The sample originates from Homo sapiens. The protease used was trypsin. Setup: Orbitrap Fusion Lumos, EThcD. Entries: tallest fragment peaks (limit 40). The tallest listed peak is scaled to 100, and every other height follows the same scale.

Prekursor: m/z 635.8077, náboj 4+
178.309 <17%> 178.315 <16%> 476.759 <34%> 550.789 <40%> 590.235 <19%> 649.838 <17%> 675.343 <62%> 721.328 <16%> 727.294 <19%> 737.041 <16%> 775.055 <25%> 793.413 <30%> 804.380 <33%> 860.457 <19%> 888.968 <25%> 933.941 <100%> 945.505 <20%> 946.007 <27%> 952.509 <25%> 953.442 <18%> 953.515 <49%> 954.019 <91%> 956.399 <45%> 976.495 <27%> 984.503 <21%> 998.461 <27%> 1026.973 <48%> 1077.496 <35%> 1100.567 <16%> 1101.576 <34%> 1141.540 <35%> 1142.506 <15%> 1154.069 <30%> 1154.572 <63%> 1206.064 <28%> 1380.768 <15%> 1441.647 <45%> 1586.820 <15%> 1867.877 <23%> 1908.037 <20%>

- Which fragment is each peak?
  933.941 c18(2+)
1154.572 z22(2+) isotope
675.343 z6
1026.973 c20(2+)
1441.647 c14
956.399 c9
550.789 z10(2+)
1141.540 c22(2+)
1077.496 c21(2+)
1101.576 z10+H
804.380 c23(3+)
793.413 z15(2+)
1154.069 z22(2+)
1206.064 c23(2+)
998.461 c19(2+)
976.495 z18(2+)
775.055 y22(3+)
984.503 y18(2+)
727.294 c7
590.235 c6
649.838 z12(2+)
1100.567 z10
737.041 y21(3+)
721.328 c14(2+)
1142.506 c11
1586.820 z15+H

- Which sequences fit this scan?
  GC[Carbamidomethyl]NPSGHTQSVTTPEPAKEGTKEK
Posterior probability: 0.99
Other possibilities: none in contention